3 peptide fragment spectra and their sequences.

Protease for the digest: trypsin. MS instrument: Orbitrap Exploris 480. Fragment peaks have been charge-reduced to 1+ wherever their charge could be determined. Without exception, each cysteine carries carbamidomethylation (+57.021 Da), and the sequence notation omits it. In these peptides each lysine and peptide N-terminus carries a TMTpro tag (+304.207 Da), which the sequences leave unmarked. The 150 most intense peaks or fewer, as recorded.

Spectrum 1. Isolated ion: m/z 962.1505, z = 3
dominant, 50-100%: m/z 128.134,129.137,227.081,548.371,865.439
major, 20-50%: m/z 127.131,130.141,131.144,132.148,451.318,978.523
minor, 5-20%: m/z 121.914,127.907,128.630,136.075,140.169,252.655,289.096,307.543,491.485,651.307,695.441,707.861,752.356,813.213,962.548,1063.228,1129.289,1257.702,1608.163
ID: ACDTIITCQGGDYTTEVFPK [90%]
Theoretical neutral mass: 2883.4280 Da | Share of listed intensity explained: 77% | Backbone bonds with an ion: 7 of 19 | Precursor neutral mass: 2883.430 Da
Fragment assignments:
- tag reporter, 127.131
- tag reporter, 128.134
- tag reporter, 129.137
- tag reporter, 130.141
- tag reporter, 131.144
- tag reporter, 132.148
- imm. Y, 136.075
- int(CQ), 289.096
- y1, 451.318
- y2, 548.371
- b3, 651.307
- y3, 695.441
- b4, 752.356
- b5, 865.439
- b6, 978.523

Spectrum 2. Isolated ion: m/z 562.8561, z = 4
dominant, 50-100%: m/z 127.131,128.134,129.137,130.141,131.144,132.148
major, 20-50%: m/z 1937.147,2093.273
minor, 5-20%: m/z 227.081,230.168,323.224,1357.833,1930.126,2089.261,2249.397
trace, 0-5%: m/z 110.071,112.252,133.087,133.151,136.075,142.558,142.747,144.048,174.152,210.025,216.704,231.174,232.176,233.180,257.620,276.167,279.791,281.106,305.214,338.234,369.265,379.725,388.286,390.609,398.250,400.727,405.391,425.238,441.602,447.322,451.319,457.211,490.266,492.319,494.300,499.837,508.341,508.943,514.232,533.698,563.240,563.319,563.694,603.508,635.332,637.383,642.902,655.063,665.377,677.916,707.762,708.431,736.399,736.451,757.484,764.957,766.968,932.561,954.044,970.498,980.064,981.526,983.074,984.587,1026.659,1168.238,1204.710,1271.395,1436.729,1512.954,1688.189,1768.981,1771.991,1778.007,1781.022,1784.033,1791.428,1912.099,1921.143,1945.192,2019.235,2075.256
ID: KKVEDVEGK [90%]
Theoretical neutral mass: 2247.3945 Da | Share of listed intensity explained: 67% | Backbone bonds with an ion: 6 of 8 | Precursor neutral mass: 2247.395 Da
Fragment assignments:
- tag reporter, 127.131
- tag reporter, 128.134
- tag reporter, 129.137
- tag reporter, 130.141
- tag reporter, 131.144
- tag reporter, 132.148
- tag reporter, 133.151
- cleaved tag, 305.214
- b1++, 369.265
- b2+++, 390.609
- y1, 451.319
- y2, 508.341
- y3, 637.383
- y4, 736.451
- b5, 1512.954

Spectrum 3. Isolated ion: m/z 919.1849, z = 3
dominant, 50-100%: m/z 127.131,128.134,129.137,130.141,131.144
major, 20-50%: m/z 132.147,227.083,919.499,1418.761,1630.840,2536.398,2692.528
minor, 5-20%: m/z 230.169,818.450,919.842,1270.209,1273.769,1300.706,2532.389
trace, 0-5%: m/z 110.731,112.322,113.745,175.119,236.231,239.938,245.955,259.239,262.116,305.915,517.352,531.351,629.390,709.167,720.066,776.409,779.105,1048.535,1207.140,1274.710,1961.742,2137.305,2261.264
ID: GLM[+15.9949]AKPDGSIIETPITANFR [90%]
Theoretical neutral mass: 2754.5235 Da | Share of listed intensity explained: 68% | Backbone bonds with an ion: 6 of 19 | Precursor neutral mass: 2754.533 Da
Fragment assignments:
- tag reporter, 127.131
- tag reporter, 128.134
- tag reporter, 129.137
- tag reporter, 130.141
- tag reporter, 131.144
- tag reporter, 132.147
- y1, 175.119
- b4-CH4SO, 629.390
- y7, 818.450
- y9, 1048.535
- b7-CH4SO, 1273.769
- y11, 1274.710
- y13, 1418.761
- y15, 1630.840